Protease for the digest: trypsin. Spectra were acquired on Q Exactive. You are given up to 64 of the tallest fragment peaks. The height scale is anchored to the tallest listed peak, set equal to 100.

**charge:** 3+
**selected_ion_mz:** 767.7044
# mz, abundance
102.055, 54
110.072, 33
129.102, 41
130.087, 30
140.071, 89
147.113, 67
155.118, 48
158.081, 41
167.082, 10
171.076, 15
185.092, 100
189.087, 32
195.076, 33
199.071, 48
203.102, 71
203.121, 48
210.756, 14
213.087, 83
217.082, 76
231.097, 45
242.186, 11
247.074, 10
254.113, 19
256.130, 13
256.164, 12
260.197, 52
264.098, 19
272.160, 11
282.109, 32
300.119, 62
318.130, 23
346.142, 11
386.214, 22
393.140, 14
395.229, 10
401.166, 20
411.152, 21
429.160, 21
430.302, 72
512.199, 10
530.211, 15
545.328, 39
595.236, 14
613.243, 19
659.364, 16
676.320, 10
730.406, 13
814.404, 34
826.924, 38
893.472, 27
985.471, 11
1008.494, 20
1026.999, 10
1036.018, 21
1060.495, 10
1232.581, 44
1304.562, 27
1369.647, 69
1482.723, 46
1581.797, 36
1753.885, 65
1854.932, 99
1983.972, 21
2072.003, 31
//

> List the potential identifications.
{"ETSETTAVLHSHDYANN[+0.9840]GLLK": "secure, 99%"}

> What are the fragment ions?
102.055 is a(1); 110.072 is immonium H; 129.102 is y(1)-H2O; 130.087 is y(1)-NH3; 147.113 is y(1); 171.076 is int(TS-H2O); 189.087 is int(TS); 199.071 is int(SE-H2O); 203.102 is a(2); 213.087 is b(2)-H2O; 217.082 is int(SE); 231.097 is b(2); 242.186 is y(2)-H2O; 260.197 is y(2); 272.160 is int(TAV); 300.119 is b(3)-H2O; 318.130 is b(3); 429.160 is b(4)-H2O; 430.302 is y(4); 530.211 is b(5)-H2O; 545.328 is y(5); 659.364 is y(6); 676.320 is y(12)-H2O^2+; 730.406 is y(7); 826.924 is y(15)^2+; 893.472 is y(8); 1008.494 is y(9); 1026.999 is y(19)-H2O^2+; 1232.581 is y(11); 1369.647 is y(12); 1482.723 is y(13); 1581.797 is y(14); 1753.885 is y(16); 1854.932 is y(17); 1983.972 is y(18)

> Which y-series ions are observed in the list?
y1, y2, y4, y5, y6, y7, y8, y9, y11, y12, y13, y14, y15, y16, y17 and y18.

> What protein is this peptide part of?
Probable oxidoreductase YyaE (yyaE, P37519), residues 93 to 113.